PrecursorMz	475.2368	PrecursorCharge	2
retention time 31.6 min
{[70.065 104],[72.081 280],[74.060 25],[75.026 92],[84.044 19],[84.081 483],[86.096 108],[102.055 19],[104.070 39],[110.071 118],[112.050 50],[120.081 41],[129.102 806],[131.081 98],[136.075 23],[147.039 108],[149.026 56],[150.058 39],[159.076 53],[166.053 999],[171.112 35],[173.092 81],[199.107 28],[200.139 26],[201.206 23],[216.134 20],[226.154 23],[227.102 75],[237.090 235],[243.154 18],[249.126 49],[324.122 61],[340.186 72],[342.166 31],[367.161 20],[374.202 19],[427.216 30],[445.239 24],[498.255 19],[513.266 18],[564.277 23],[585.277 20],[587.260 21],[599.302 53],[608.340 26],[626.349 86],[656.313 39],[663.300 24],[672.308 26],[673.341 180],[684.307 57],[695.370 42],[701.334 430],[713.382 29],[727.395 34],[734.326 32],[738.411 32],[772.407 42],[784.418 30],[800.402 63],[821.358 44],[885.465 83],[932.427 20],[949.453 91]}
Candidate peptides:
- SAKPEISAM(+15.99), probability 99%
PTMs: oxidation on M9 | Calculated mass: 948.4586 Da | Matched intensity: 45% | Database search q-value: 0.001 | Residues whose order the peaks leave open: S1-A2, P4-E5
Labelled peaks:
166.053,y1 +M(+15.99)
237.090,y2 +A
324.122,y3 +S
663.300,y6 +PEI
159.076,b2 +SA
513.266,b5 +KPE
626.349,b6 +I
713.382,b7 +S
784.418,b8 +A
173.092,y2-64
599.302,y6-64
727.395,y7-64
608.340,b6-18
695.370,b7-18
131.081,a2
340.186,internal PEI
427.216,internal PEIS
498.255,internal PEISA
70.065,imm. P
84.044,imm. E-18
84.081,imm. K-17
86.096,imm. L/I
102.055,imm. E

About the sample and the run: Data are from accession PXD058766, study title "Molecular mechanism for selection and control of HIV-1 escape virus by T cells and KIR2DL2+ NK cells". Species in the dataset: Homo sapiens and Human immunodeficiency virus 1. Experimental condition: strain: CD4.221-C*12:02; material: B lymphoblastoid cells; treatment: HIV-1 NL4-3 infection; genotype: virus wild type; time: 3 days post infection; extract: HLA class I peptides (W6/32 immunoprecipitation); fraction: odd fraction pool. The spectra come from peptides that were not subjected to protease digestion. Mass spectrometer used: Q Exactive HF.